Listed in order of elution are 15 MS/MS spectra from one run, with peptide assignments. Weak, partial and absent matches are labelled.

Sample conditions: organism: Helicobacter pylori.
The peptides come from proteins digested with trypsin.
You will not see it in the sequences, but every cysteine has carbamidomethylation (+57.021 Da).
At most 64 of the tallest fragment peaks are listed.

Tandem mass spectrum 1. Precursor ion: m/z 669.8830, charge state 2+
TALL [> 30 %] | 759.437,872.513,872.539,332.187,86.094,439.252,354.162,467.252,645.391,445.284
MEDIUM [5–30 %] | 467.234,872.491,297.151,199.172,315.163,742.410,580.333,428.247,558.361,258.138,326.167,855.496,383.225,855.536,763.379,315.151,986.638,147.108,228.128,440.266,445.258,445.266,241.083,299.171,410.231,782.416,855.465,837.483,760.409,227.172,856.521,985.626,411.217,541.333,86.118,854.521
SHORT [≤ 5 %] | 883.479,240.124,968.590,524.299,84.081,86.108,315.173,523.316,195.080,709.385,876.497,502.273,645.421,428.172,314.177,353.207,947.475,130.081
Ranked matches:
1. (-17.03)-QELILNSIIGQK | secure
Modifications: cyclisation to pyroglutamate on the N-terminus
Molecular formula: C60H103N15O19
Bonds covered: 8 of 11
Protein match: Probable chromosome-partitioning protein ParB (parB, O25758)
Residues: 200-211
Stretches of unproven order: Q1-E2, G10-K12
Assignments:
immonium K-17: 84.081
immonium L/I: 86.094
b2: 241.083
internal IGQ: 299.171
y3-17: 315.163
a3: 326.167
y3: 332.187
b3: 354.162
y4-17: 428.247
a4: 439.252
y4: 445.284
b4: 467.252
y5-17: 541.333
y5: 558.361
b5: 580.333
y6: 645.391
y7-17: 742.410
y7: 759.437
y8-18: 854.521
y8-17: 855.496
y8: 872.513
b8-18: 876.497
y9-17: 968.590

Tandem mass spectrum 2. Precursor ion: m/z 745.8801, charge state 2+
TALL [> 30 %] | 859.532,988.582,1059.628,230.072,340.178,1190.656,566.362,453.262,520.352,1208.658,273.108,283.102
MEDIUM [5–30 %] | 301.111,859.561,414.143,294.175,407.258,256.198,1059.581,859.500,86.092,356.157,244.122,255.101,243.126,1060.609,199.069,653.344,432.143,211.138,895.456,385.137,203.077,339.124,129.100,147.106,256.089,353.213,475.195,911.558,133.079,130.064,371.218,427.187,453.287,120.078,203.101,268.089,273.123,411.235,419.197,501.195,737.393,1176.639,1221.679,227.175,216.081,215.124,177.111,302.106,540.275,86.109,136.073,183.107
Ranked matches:
1. GDGAMAEPLEILFK | probable
Modifications: none
Molecular formula: C67H107N15O21S
Bonds covered: 6 of 13
Stretches of unproven order: G1-A4, P8-E10, L12-K14
Assignments:
immonium F: 120.078
a4: 273.123
b4-18: 283.102
b4: 301.111
y3: 407.258
b5-18: 414.143
y4: 520.352
internal PLEIL: 566.362
y7: 859.532
y8: 988.582
y9: 1059.628
y10: 1190.656

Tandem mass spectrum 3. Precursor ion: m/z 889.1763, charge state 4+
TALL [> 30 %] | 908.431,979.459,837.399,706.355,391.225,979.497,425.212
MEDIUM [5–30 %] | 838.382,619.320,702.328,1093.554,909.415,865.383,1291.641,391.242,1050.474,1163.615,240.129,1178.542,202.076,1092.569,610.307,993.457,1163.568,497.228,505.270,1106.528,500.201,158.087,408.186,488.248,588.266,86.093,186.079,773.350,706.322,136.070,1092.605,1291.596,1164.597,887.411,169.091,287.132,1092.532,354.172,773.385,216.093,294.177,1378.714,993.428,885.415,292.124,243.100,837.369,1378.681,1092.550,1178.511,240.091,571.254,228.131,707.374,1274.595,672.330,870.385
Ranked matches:
1. NAPAAGQYNYQINQEQASNLSQALAAMSNNPFK | secure
Modifications: none
Molecular formula: C152H233N45O52S
Bonds covered: 19 of 32
Stretches of unproven order: N1-A4, G6-Y8, N13-L20, F32-K33
Assignments:
internal IN: 228.131
internal QAS: 287.132
y2: 294.177
b4: 354.172
y3: 391.225
b5-17: 408.186
b5: 425.212
y4-17: 488.248
y4: 505.270
y5: 619.320
y6: 706.355
b8: 773.350
y7: 837.399
b9-17: 870.385
b9: 887.411
y8: 908.431
y9: 979.459
b10: 1050.474
y10: 1092.550
y11: 1163.568
b11: 1178.511
b12-17: 1274.595
b12: 1291.596
y12: 1291.641
y13: 1378.681

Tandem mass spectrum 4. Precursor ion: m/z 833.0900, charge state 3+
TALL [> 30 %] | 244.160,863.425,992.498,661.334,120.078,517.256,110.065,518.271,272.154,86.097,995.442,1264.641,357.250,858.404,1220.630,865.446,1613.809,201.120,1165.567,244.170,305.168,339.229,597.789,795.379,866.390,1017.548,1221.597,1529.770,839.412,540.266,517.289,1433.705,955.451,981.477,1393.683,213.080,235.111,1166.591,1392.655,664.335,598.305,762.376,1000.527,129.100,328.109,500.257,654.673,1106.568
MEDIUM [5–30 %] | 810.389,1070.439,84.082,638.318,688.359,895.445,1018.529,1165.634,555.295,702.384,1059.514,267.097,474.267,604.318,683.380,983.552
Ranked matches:
1. TPLKDEVFSFIDLETTGSCPIK | uncertain
2. TPLKDEVFSFIDLETTGSCPLK | uncertain
Mass alone cannot separate the I and L versions.
Assignments (first sequence):
immonium K-17: 84.082
immonium L/I: 86.097
immonium F: 120.078
y3: 357.250
y4-17: 500.257
y4: 517.289
y5: 604.318
y6: 661.334
y7: 762.376
y8: 863.425

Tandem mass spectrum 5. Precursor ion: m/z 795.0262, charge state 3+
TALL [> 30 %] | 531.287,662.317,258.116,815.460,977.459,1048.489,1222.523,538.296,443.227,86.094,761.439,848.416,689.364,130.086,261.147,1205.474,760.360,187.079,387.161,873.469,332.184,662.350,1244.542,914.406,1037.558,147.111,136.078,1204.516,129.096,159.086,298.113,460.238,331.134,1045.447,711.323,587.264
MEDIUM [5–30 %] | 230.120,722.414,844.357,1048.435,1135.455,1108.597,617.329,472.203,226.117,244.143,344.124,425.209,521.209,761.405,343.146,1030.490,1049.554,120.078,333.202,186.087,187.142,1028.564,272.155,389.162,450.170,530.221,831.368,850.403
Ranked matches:
1. AWIENNDYESLAEWMAQANK | probable
Modifications: none
Molecular formula: C105H151N27O35S
Bonds covered: 8 of 19
Stretches of unproven order: A1-E9, A16-N19
Assignments:
immonium L/I: 86.094
y1-17: 130.086
immonium Y: 136.078
y1: 147.111
internal WMA: 389.162
y4-17: 443.227
y5: 531.287
y6: 662.317
b6-17: 711.323
y7-17: 831.368
y7: 848.416
y8: 977.459
y9-18: 1030.490
y9: 1048.489
b9: 1135.455
b10-17: 1205.474
b10: 1222.523

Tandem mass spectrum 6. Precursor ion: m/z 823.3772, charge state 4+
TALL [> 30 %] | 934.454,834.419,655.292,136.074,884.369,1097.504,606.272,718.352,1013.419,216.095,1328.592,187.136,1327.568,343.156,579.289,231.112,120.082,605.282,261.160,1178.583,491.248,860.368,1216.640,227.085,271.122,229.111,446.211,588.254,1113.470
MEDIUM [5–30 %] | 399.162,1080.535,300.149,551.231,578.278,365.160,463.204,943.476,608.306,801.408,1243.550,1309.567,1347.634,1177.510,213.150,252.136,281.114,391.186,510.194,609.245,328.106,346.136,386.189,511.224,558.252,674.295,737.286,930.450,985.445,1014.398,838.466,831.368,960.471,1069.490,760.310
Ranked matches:
1. FAYSHYDEVSQMVIATTSYYTDINTENK | probable
Modifications: none
Molecular formula: C146H212N34O51S
Bonds covered: 10 of 27
Stretches of unproven order: F1-H5, Y6-D7, V9-Q11, M12-T17, S18-Y19, T21-I23, T25-E26, N27-K28
Assignments:
immonium F: 120.082
immonium Y: 136.074
y2: 261.160
internal VSQM: 446.211
y4: 491.248
internal YSHY: 551.231
a5: 578.278
b5-18: 588.254
y5: 605.282
b5: 606.272
b11-18(2+): 655.292
y11(2+): 674.295
b7: 884.369
y8: 934.454
b8: 1013.419
y9: 1097.504
y10-17: 1243.550
b11-18: 1309.567
b11: 1327.568
y11: 1347.634

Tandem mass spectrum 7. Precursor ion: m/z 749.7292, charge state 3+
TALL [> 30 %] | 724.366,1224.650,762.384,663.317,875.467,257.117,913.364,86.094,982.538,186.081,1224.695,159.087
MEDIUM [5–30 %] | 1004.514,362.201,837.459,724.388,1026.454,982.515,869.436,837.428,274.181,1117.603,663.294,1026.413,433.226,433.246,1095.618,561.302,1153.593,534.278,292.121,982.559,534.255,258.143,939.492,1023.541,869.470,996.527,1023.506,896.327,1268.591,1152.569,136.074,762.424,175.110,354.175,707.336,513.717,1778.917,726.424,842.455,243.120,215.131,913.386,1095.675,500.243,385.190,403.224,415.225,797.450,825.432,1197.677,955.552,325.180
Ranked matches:
1. ANALVDREIIEWLYQASQK | secure
Modifications: none
Molecular formula: C101H159N27O31
Bonds covered: 11 of 18
Protein match: Polyphosphate kinase (ppk, A0A7K1NYU7)
Residues: 531-549
Stretches of unproven order: A1-L4, D6-E8, S17-K19
Assignments:
immonium L/I: 86.094
immonium Y: 136.074
y2-17: 258.143
y6-17(2+): 354.175
y3: 362.201
y4-18: 415.225
y4: 433.246
y5: 561.302
y6-17: 707.336
y6: 724.366
b13(2+): 762.424
y7: 837.459
b8: 869.436
y15(2+): 939.492
b9: 982.538
y8: 1023.541
b10: 1095.618
y9: 1152.569
b11: 1224.650
y14: 1778.917

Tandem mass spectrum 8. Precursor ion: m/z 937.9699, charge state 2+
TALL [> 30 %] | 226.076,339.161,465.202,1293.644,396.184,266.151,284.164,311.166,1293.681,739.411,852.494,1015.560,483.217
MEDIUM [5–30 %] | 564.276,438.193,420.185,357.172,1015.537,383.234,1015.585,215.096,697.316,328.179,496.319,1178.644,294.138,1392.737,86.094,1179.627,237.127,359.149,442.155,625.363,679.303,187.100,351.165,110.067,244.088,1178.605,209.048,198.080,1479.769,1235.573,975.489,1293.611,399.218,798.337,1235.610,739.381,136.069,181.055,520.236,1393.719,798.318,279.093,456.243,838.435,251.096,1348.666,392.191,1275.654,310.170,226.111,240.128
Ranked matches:
1. DVLAQLMEHLETGQYK | probable
Modifications: none
Molecular formula: C82H131N21O27S
Bonds covered: 6 of 15
Stretches of unproven order: D1-A4, M7-E8, L10-Q14, Y15-K16
Assignments:
immonium L/I: 86.094
y2: 310.170
b4: 399.218
y7: 838.435
y8: 975.489
y10: 1235.573
y11: 1348.666

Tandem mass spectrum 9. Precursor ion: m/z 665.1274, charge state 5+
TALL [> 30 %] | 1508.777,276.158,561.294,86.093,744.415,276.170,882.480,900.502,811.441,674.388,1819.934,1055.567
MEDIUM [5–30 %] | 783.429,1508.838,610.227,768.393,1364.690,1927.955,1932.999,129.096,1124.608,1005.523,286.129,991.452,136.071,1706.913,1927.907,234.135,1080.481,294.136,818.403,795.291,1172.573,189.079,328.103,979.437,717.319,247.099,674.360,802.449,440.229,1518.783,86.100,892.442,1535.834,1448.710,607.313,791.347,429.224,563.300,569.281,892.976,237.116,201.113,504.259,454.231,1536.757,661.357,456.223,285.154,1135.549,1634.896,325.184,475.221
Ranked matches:
1. STCNFLESLGVEVTYLPINEHGSITADQVK | uncertain
Assignments:
immonium L/I: 86.100
b5: 610.227
y6: 661.357
y15-18(2+): 802.449
y15(2+): 811.441
y16(2+): 892.976
y9-18: 900.502
y10: 1055.567
y14: 1508.777

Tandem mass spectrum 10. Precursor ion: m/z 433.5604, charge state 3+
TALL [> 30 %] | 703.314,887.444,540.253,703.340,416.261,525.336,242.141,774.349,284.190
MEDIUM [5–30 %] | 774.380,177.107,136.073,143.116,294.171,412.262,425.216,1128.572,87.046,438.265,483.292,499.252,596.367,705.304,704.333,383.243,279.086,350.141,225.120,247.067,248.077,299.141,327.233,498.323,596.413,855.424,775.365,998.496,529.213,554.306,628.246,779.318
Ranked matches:
1. GIIQIAYDMFK | secure
Modifications: none
Molecular formula: C61H95N13O16S
Bonds covered: 6 of 10
Protein match: UvrABC system protein A (uvrA, P56474)
Residues: 371-381
Stretches of unproven order: G1-I2, I3-Q4, M9-K11
Assignments:
a2: 143.116
b4: 412.262
y3: 425.216
y8-18(2+): 499.252
b5: 525.336
y4: 540.253
b6: 596.367
y5: 703.314
y6: 774.349
y7: 887.444
y9: 1128.572

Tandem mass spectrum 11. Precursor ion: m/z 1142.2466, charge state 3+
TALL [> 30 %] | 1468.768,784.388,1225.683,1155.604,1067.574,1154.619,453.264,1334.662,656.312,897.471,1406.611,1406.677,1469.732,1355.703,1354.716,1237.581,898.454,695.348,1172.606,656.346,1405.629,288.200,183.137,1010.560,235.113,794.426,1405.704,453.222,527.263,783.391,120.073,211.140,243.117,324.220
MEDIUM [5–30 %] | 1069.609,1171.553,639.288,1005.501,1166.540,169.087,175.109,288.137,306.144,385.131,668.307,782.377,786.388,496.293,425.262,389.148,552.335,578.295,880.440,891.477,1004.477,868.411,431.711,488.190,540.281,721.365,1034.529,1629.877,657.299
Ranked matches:
1. APHFLESFQNYAPLLEVNEASGLLQCAHLR | probable
Modifications: only the fixed ones
Molecular formula: C154H234N42O45S
Bonds covered: 14 of 29
Stretches of unproven order: A1-F4, L5-E6, F8-N10, Y11-A12, P13-N18, E19-A20, Q25-C26, L29-R30
Assignments:
y2: 288.200
y3: 425.262
b4: 453.222
y4: 496.293
internal HFLE: 527.263
internal PLLEV: 552.335
b6: 695.348
b7: 782.377
y6: 784.388
y7-17: 880.440
y7: 897.471
y8: 1010.560
y9: 1067.574
y10: 1154.619
b10: 1171.553
y12: 1354.716
b12: 1405.629

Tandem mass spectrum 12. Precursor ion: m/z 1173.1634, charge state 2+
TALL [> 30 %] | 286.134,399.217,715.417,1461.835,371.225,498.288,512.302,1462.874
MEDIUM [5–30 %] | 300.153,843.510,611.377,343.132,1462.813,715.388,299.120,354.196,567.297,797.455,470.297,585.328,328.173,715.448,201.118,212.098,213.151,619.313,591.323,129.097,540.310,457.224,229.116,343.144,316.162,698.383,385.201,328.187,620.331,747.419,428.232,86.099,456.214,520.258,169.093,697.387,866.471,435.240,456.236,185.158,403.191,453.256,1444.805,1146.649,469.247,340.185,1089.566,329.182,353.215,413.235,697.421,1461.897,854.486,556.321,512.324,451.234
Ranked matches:
1. VADLVLWSPAFFGVKPNMIIK | probable
Modifications: none
Molecular formula: C114H177N25O26S
Bonds covered: 9 of 20
Protein match: Urease subunit beta (ureB, P69996)
Residues: 431-451
Stretches of unproven order: V1-D3, P9-F11, F12-V14, P16-K21
Assignments:
b3: 286.134
internal ADL: 300.153
internal DLV: 328.187
internal PNM: 343.144
b4: 399.217
internal FFGV: 451.234
a5: 470.297
b5: 498.288
internal LVLW: 512.324
internal PAFFG: 520.258
b6: 611.377
y6-17: 698.383
y6: 715.417
b7: 797.455
y7: 843.510
b8-18: 866.471
y10: 1146.649
y13-17: 1444.805
y13: 1461.835

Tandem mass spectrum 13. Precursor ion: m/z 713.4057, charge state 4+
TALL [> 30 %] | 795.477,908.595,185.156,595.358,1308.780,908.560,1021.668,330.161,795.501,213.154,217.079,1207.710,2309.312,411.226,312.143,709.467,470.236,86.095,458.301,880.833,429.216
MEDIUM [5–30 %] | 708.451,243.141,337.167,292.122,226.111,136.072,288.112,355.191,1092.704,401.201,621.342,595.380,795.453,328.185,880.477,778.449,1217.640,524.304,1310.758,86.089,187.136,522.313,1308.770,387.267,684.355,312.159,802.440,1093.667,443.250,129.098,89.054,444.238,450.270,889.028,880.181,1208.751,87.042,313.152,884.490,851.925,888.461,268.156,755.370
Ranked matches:
1. VLDTIYQNKPAVSITDALLSLHALVR | probable
Modifications: none
Molecular formula: C129H216N34O38
Bonds covered: 12 of 25
Stretches of unproven order: V1-D3, T4-I5, Y6-I14, L24-R26
Assignments:
immonium L/I: 86.095
b3: 328.185
y3: 387.267
internal ITDA: 401.201
b4-18: 411.226
internal LDTI: 443.250
y4: 458.301
b5-18: 524.304
y5: 595.358
y6: 708.451
y7-17: 778.449
y7: 795.477
y8: 908.560
y9: 1021.668
y10: 1092.704
y11: 1207.710
y12: 1308.770
y21: 2309.312

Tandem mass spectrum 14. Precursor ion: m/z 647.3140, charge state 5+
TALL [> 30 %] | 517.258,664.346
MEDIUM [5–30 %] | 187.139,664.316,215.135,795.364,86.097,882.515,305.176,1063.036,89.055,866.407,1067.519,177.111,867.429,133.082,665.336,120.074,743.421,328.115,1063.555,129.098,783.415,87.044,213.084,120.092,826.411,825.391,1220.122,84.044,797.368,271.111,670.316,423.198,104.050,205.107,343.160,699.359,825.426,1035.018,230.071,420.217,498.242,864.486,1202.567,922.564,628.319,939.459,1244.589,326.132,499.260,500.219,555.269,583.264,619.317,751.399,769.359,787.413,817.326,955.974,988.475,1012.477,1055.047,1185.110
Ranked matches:
1. TLLKPDDVM(+15.99)DGVASMIHEVGIEAMFPDGTK | outside chance
2. TLLKPDDVMDGVASM(+15.99)IHEVGIEAMFPDGTK | outside chance
The doubt is over which residue is modified.
Assignments (first sequence):
immonium E-18: 84.044
immonium L/I: 86.097
immonium M: 104.050
a2: 187.139
b2: 215.135
y3: 305.176
internal DGVA: 343.160
internal HEVG: 423.198
y5-18: 499.260
y5: 517.258
y6: 664.316
b7: 783.415
y7: 795.364
b8-18: 864.486
y8: 866.407
b9-17: 1012.477
b20(2+): 1063.036

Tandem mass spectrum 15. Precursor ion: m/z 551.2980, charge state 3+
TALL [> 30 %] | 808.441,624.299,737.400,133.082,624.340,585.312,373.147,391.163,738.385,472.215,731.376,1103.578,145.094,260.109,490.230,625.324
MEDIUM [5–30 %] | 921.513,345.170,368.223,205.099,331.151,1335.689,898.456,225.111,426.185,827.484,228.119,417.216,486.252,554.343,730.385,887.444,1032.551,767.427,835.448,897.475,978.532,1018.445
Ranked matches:
1. TASMVLQLALGAMAFK | probable
Modifications: none
Molecular formula: C74H126N18O20S2
Bonds covered: 5 of 15
Protein match: ADP-L-glycero-D-mannoheptose-6-epimerase (RfaD) (HP_0859, O25530)
Residues: 200-215
Stretches of unproven order: T1-M4, L6-Q7, L10-K16
Assignments:
b4: 391.163
b5-18: 472.215
b5: 490.230
b6-18: 585.312
b7: 731.376
y7: 737.400
y8: 808.441
b9-18: 897.475
b9-17: 898.456
y9: 921.513
y10-17: 1032.551